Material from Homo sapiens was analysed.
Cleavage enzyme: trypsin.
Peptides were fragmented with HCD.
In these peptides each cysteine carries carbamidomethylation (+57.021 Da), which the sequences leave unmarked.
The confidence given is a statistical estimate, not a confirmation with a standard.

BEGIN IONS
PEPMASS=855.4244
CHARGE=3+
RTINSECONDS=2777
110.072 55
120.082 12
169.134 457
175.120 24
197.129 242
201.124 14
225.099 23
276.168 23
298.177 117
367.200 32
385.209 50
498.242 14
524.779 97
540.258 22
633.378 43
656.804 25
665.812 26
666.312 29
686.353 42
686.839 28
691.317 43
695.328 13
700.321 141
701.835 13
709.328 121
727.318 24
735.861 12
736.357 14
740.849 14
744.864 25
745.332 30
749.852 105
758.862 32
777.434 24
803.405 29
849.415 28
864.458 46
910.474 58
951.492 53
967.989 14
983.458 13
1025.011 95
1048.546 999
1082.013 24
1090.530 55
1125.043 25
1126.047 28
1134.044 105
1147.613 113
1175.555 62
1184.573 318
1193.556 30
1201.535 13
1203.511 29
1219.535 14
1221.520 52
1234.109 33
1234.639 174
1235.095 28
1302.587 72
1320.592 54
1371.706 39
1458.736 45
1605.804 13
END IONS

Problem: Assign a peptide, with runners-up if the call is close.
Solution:
1. PVTSMNDTLFSHSVPSSGSPFITR	confident, 99%

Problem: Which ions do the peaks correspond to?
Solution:
Imm-H: 110.07
Imm-F: 120.08
a2: 169.13
y1: 175.12
b2: 197.13
int(VT): 201.12
int(SH): 225.10
y2: 276.17
b3: 298.18
b4-H2O: 367.20
b4: 385.21
b5-H2O: 498.24
y10^2: 524.78
y5: 633.38
b12-H2O^2: 656.80
b12^2: 665.81
b12^2 isotope: 666.31
y13^2: 686.35
b13-H2O^2: 700.32
b13^2: 709.33
b7-H2O: 727.32
b7: 745.33
b14-H2O^2: 749.85
b14^2: 758.86
y7: 777.43
y15^2: 803.41
prec-H2O^3: 849.42
y8: 864.46
y17^2: 910.47
y9: 951.49
y18^2: 967.99
y19^2: 1025.01
y10: 1048.55
y20-NH3^2: 1082.01
y20^2: 1090.53
y21-H2O^2: 1125.04
y21^2: 1134.04
y11: 1147.61
b11-H2O: 1175.56
y22^2: 1184.57
b11: 1193.56
y23^2: 1234.11
y12: 1234.64
y13: 1371.71
y14: 1458.74
y15: 1605.80

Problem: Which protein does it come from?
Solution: Dystrobrevin alpha (DTNA, Q9Y4J8), residues 341 to 364.